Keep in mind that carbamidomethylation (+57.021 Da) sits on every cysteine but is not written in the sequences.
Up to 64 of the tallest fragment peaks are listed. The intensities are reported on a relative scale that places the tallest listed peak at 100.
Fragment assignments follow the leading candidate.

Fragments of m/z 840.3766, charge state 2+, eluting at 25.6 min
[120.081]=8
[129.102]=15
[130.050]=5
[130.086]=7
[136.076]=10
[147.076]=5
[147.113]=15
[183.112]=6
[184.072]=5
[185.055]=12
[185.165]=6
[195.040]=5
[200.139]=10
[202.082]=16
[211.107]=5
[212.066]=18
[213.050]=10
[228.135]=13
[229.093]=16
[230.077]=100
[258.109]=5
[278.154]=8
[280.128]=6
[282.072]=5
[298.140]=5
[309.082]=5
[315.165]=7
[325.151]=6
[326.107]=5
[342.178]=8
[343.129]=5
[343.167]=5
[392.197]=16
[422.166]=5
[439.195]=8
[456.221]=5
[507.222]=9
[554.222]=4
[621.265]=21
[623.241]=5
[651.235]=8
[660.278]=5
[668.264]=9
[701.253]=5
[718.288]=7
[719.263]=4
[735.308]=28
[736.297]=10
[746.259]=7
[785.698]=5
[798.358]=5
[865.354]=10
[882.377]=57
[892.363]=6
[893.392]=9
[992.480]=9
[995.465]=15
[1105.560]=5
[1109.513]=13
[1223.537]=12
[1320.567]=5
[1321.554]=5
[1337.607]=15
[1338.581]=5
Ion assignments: 147.113 (y1 +K) | 278.154 (y2 +M) | 392.197 (y3 +N) | 507.222 (y4 +D) | 621.265 (y5 +N) | 735.308 (y6 +N) | 882.377 (y7 +F) | 995.465 (y8 +I) | 1109.513 (y9 +N) | 1223.537 (y10 +N) | 1337.607 (y11 +N) | 230.077 (b2 +DN) | 343.167 (b3 +I) | 129.102 (y1-H2O) | 130.086 (y1-NH3) | 718.288 (y6-NH3) | 865.354 (y7-NH3) | 1320.567 (y11-NH3) | 212.066 (b2-H2O) | 213.050 (b2-NH3) | 325.151 (b3-H2O) | 439.195 (b4-H2O) | 554.222 (b5-NH3) | 668.264 (b6-NH3) | 202.082 (a2) | 315.165 (a3) | 200.139 (int NI-CO) | 228.135 (int NI) | 229.093 (int NN) | 342.178 (int NIN) | 456.221 (int NINN) | 120.081 (imm F)
Matches:
#1 DNINNNIFNNDNMK (99%)
PTMs: none | Elemental formula: C68H106N22O26S | Monoisotopic mass: 1678.7369 Da | Error: +1.0 ppm | Matched intensity: 72% | Bonds covered: 12 of 13 | Source protein: Nucleoporin NUP313, putative (PF3D7_1446500, Q8IL08) | Measured neutral mass: 1678.739 Da | Order not fixed by the main ion series: D1-N2

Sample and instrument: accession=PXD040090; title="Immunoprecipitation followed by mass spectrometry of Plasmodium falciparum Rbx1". This sample is of Plasmodium falciparum 3D7 origin. Experimental condition: genotype: episomal PfRbx1-myc expression; treatment: Myc-Trap immunoprecipitation; extract: anti-Myc immunoprecipitate eluate. Cleavage enzyme: trypsin. The instrument in this experiment was Q Exactive HF; ions were fragmented by HCD.